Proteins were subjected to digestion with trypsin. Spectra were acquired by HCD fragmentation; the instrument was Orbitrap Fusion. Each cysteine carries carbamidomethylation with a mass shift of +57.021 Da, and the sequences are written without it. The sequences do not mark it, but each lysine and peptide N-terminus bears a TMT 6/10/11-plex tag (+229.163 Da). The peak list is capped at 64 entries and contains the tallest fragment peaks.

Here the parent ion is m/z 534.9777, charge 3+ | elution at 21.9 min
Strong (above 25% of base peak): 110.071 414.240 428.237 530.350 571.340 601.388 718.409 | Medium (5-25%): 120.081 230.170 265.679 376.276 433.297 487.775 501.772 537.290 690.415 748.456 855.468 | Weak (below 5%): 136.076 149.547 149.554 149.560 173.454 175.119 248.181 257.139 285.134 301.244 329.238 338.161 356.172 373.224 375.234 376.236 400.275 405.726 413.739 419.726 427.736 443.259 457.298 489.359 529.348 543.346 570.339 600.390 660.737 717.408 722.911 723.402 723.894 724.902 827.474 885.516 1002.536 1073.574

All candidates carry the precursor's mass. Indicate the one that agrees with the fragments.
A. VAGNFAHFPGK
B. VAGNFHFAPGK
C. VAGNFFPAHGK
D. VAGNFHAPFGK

Answer B: VAGNFHFAPGK. Matching b and y ions: 13 for A, 19 for B, 9 for C and 12 for D.

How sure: 99%
Fragment matches: 110.071 is H immonium, 120.081 is F immonium, 230.170 is whole tag, 257.139 is internal FH-CO, 265.679 is y3++, 285.134 is internal FH, 301.244 is a1, 329.238 is b1, 356.172 is internal HFA, 376.276 is y1, 400.275 is b2, 419.726 is b6-NH3++, 428.237 is b6++, 433.297 is y2, 443.259 is y6++, 457.298 is b3, 501.772 is b7++, 530.350 is y3, 537.290 is b8++, 543.346 is a4, 571.340 is b4, 601.388 is y4, 690.415 is a5, 718.409 is b5, 748.456 is y5, 827.474 is a6, 855.468 is b6, 885.516 is y6, 1002.536 is b7, 1073.574 is b8